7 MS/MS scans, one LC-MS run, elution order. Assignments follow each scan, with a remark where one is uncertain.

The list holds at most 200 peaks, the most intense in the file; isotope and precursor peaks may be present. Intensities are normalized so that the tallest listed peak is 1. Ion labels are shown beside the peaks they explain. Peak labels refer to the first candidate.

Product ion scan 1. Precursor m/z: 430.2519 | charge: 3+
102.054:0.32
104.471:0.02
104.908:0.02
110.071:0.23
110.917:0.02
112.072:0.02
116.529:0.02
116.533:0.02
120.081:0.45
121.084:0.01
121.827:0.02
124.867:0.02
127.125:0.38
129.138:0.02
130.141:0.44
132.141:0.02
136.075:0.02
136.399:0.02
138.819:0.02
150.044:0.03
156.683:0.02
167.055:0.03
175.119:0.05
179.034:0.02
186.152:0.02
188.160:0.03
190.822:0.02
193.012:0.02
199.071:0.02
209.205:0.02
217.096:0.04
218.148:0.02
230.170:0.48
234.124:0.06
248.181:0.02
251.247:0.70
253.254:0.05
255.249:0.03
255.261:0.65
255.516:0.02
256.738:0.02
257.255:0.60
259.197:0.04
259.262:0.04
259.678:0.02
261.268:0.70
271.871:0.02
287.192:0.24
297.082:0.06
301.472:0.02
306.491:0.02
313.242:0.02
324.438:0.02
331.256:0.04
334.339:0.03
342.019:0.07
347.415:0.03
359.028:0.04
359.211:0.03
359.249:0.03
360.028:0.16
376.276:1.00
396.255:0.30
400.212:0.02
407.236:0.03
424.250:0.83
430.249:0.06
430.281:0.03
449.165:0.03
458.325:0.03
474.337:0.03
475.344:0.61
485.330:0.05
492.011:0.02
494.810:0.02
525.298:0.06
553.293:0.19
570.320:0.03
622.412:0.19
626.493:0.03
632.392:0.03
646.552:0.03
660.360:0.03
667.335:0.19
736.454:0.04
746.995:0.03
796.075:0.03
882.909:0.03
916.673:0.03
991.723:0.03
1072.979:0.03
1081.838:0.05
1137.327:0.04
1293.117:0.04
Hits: unknown

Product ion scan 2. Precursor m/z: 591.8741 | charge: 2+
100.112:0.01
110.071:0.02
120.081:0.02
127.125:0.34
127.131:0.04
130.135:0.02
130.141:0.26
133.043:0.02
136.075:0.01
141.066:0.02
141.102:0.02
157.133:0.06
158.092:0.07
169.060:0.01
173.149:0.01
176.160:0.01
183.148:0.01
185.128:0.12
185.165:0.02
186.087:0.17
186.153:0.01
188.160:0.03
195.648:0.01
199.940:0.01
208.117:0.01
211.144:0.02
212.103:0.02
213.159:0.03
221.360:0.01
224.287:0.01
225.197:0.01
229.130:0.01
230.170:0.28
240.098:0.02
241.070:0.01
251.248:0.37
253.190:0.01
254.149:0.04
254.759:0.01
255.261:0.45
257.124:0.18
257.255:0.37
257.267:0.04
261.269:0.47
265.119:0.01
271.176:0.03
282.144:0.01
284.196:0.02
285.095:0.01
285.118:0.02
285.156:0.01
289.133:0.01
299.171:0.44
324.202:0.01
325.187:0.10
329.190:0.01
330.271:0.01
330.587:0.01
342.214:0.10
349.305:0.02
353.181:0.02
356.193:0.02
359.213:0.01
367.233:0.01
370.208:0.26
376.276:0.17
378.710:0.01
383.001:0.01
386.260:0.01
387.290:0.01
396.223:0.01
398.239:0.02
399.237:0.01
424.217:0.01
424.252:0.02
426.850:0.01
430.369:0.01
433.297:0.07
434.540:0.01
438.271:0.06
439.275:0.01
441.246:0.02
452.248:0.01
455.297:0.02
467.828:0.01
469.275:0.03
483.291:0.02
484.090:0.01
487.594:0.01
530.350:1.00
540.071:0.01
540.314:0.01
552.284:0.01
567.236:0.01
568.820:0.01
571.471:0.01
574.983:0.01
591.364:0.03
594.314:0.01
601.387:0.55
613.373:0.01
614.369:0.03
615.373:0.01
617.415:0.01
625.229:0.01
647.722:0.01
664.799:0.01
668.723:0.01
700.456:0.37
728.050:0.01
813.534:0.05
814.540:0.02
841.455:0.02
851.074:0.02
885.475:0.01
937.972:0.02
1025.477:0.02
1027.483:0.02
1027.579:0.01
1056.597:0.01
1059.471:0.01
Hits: none found

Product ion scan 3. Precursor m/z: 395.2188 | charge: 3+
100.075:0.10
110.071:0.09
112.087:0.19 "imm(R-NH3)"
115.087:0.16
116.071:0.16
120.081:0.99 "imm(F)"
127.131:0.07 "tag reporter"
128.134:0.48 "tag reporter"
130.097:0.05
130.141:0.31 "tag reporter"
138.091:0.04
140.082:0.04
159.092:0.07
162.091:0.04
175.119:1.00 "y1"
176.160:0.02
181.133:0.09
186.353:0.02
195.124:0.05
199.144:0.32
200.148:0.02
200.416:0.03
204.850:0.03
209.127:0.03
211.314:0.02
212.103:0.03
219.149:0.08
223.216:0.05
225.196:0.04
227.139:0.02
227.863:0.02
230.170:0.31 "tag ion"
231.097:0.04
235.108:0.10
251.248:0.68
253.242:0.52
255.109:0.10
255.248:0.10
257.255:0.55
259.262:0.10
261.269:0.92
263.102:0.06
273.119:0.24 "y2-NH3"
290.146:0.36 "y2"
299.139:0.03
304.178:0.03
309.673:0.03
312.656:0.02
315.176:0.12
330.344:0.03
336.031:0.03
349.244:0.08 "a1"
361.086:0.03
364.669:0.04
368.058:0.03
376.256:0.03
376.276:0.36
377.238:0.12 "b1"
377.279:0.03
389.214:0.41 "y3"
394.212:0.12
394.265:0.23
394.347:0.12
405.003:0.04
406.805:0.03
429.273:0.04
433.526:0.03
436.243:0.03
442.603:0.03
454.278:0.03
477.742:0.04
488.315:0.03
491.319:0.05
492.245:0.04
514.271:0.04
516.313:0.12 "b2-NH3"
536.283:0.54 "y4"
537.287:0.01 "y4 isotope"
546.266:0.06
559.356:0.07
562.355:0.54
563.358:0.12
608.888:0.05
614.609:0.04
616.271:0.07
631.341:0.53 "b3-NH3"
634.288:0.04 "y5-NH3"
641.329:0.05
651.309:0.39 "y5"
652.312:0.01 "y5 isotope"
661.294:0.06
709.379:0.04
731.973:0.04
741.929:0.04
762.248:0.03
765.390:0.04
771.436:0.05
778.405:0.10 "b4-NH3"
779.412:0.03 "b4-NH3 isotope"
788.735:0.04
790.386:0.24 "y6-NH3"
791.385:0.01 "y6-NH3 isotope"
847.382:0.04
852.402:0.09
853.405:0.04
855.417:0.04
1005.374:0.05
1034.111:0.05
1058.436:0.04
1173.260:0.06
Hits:
1. (+229.16)-FRDFVDR, almost certain

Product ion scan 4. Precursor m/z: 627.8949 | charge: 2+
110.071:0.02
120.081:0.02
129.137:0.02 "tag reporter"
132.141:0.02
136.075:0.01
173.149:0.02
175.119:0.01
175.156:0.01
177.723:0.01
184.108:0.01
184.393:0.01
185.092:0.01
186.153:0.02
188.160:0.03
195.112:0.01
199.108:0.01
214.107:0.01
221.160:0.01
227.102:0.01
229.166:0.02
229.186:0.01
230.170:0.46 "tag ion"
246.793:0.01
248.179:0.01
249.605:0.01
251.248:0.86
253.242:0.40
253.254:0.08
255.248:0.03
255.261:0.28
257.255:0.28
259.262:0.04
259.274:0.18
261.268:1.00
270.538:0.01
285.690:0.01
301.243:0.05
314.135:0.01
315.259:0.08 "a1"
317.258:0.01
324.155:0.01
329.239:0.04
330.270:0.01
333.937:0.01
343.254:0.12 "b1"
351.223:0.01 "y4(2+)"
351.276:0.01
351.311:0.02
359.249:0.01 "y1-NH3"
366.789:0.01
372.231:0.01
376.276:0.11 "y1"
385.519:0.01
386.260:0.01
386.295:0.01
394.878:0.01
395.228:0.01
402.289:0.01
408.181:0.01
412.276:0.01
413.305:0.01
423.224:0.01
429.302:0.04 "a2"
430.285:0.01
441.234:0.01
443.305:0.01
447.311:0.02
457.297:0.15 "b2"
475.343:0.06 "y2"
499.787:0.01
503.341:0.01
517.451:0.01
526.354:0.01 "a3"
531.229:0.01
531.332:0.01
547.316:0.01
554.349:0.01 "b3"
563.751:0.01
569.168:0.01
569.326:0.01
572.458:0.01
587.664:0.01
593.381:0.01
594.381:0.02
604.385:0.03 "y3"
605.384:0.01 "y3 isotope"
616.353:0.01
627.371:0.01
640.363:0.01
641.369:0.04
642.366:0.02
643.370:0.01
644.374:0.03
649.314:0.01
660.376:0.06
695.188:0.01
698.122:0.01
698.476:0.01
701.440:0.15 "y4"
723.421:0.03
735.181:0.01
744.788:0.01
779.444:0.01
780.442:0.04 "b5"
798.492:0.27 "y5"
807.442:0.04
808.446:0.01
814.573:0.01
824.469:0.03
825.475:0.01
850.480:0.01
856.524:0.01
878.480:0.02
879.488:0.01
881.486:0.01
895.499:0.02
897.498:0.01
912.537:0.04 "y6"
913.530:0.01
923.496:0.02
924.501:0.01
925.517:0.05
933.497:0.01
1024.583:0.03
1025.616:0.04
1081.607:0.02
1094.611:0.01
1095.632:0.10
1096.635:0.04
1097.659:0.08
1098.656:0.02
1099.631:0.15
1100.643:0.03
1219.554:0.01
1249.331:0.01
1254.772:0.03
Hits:
1. (+229.16)-LNPPEVK(+229.16), highly likely

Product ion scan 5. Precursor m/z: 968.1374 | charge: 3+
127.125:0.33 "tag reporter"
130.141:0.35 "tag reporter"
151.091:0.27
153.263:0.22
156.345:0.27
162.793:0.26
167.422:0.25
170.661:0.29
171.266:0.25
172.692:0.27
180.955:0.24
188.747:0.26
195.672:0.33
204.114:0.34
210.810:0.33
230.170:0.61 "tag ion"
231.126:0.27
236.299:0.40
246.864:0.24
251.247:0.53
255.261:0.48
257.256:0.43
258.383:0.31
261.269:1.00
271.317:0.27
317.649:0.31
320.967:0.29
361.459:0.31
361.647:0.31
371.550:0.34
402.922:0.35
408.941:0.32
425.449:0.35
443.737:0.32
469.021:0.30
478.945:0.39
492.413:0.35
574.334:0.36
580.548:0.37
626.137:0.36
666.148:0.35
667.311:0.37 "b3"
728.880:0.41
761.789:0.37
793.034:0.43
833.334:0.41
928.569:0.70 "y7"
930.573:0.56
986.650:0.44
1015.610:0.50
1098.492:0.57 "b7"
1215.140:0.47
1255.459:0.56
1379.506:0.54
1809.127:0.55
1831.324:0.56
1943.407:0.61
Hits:
1. (+229.16)-YC(+57.02)NLC(+57.02)SAVC(+57.02)DTIC(+57.02)QPGGILDK(+229.16), about even

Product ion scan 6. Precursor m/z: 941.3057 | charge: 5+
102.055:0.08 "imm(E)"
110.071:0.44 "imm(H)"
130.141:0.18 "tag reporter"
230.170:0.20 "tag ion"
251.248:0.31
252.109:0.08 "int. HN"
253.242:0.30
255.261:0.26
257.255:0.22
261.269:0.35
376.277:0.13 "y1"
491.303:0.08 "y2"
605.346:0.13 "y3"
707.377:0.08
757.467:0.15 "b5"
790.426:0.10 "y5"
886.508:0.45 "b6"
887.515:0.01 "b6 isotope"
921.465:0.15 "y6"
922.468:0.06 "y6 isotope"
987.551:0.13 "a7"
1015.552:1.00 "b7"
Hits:
1. (+229.16)-LALTEEEHNILSDVFDLPDRPPEK(+229.16)PSGPLLMNANDK(+229.16), about even

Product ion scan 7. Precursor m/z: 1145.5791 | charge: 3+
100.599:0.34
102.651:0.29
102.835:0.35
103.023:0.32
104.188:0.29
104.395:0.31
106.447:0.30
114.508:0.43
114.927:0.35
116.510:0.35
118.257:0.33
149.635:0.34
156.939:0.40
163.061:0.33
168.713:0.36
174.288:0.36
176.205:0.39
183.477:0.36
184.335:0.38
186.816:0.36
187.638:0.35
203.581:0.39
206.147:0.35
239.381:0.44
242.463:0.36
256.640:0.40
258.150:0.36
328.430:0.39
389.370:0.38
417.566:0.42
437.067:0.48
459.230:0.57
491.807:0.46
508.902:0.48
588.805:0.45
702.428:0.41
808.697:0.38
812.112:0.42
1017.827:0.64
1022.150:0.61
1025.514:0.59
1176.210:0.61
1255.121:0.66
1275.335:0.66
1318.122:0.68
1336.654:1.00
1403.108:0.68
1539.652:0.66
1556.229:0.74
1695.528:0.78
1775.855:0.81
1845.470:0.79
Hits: no confident match

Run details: Sample source (organism): Mytilus galloprovincialis. Sample details: run type: fraction series; material: gills; mixed conditions: control, solvent control (acetone) and TDCPP 10 µg/L at 7 and 28 days; extract: high pH reversed-phase peptide fraction; fraction: fraction 5. Digested with trypsin. The mass spectrometer used for acquisition was LTQ Orbitrap Elite.